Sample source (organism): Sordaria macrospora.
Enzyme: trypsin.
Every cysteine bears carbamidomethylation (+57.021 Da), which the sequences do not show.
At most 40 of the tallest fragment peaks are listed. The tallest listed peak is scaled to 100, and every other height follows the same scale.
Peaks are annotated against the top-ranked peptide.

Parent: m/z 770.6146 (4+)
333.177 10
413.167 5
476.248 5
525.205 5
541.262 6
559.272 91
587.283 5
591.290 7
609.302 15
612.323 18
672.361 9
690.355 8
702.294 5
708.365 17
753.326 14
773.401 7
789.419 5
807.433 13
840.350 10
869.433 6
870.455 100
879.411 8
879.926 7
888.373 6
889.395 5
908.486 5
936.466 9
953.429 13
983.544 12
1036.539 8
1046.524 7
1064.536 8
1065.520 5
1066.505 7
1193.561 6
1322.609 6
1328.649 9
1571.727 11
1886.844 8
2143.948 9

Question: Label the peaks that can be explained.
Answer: 333.177 -> y3 | 559.272 -> y5 | 672.361 -> y6 | 773.401 -> y7 | 870.455 -> y8 | 983.544 -> y9 | 1571.727 -> y14 | 879.411 -> y15(2+) | 1886.844 -> y16 | 2143.948 -> y19 | 609.302 -> b5 | 708.365 -> b6 | 807.433 -> b7 | 936.466 -> b8 | 1064.536 -> b10 | 1193.561 -> b11 | 1322.609 -> b12 | 541.262 -> y5-H2O | 591.290 -> b5-H2O | 690.355 -> b6-H2O | 789.419 -> b7-H2O | 1046.524 -> b10-H2O | 908.486 -> a8 | 1036.539 -> a10 | 413.167 -> internal-PEGE

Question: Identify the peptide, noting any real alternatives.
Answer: EKDHVVVEGAEEWDDDDKLPTIPEGEK - 0.99

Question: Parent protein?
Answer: Eukaryotic translation initiation factor 3 subunit C (NIP1, A0A8S8ZJD4), residues 347 to 373.

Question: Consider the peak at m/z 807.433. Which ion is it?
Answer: The annotation at m/z 807.433 is b7, which stands for the first 7 residues (EKDHVVV), charge 1+.

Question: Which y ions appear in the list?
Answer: y3, y5, y6, y7, y8, y9, y14, y15, y16 and y19.

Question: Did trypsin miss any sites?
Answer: 2, located after K2 and K18.